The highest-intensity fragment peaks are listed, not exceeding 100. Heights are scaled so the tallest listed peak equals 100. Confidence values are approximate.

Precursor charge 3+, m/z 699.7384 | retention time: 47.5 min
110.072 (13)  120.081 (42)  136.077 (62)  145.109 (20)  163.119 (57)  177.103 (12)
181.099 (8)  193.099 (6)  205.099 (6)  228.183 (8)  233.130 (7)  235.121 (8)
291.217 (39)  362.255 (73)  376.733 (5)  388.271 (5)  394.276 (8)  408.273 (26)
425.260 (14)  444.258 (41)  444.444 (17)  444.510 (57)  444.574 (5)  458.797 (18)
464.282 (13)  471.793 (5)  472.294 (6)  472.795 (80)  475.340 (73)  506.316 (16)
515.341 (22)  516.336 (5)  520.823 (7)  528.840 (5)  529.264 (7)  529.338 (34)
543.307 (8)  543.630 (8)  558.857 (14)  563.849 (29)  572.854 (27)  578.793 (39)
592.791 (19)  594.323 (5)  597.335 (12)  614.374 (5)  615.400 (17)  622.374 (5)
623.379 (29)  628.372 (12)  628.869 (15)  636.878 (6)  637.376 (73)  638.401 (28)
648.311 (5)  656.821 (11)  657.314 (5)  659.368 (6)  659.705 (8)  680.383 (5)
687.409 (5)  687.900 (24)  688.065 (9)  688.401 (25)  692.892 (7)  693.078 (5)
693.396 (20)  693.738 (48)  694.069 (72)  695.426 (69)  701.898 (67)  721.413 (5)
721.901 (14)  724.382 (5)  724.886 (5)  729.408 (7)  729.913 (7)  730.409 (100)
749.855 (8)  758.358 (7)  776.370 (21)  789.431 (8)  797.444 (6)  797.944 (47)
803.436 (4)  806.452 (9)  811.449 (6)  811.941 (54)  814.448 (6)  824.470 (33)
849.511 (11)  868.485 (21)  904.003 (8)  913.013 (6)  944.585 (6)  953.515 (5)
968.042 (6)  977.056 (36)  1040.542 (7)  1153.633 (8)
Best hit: (itraq4)-LRK(itraq4)EELSEEGYLAK(itraq4) [99%]
PTMs: an iTRAQ 4-plex tag on the N-terminus, an iTRAQ 4-plex tag on K3 and an iTRAQ 4-plex tag on K14 | Monoisotopic mass: 2096.1843 Da | Error: +4.3 ppm | Bond coverage: 10 of 13 | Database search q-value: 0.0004 | Source protein: DNA (cytosine-5)-methyltransferase 1 (DNMT1, P26358) | Residues: 68-81 | Precursor neutral mass: 2096.193 Da | Order not shown by the fragments: L1-E4
Fragment ions:
- imm. Y, 136.077
- tag ion, 145.109
- y1+, 291.217
- y2+, 362.255
- b4++, 408.273
- b5-NH3++, 464.282
- b5++, 472.795
- y3+, 475.340
- b6-NH3++, 520.823
- b6++, 529.338
- b7-H2O++, 563.849
- b7++, 572.854
- b8-H2O++, 628.372
- b8-NH3++, 628.869
- b8++, 637.376
- y4+, 638.401
- b9-H2O++, 692.892
- precursor-H2O+++, 693.738
- precursor-NH3+++, 694.069
- y5+, 695.426
- b9++, 701.898
- b10-NH3++, 721.901
- b10++, 730.409
- y6-H2O+, 806.452
- b11++, 811.941
- y6+, 824.470
- b12++, 868.485
- b13++, 904.003
- b5+, 944.585
- y7+, 953.515
- y8+, 1040.542
- y9+, 1153.633

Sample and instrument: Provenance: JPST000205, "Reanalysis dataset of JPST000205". Sample from Homo sapiens. Sample details: strain: HCT116; material: cells; health: colorectal cancer; itraq mix: metastatic clone (116, 117) vs non-metastatic parent clone (114, 115). Proteins were cut into peptides with trypsin. Instrument for these spectra: LTQ Orbitrap Velos.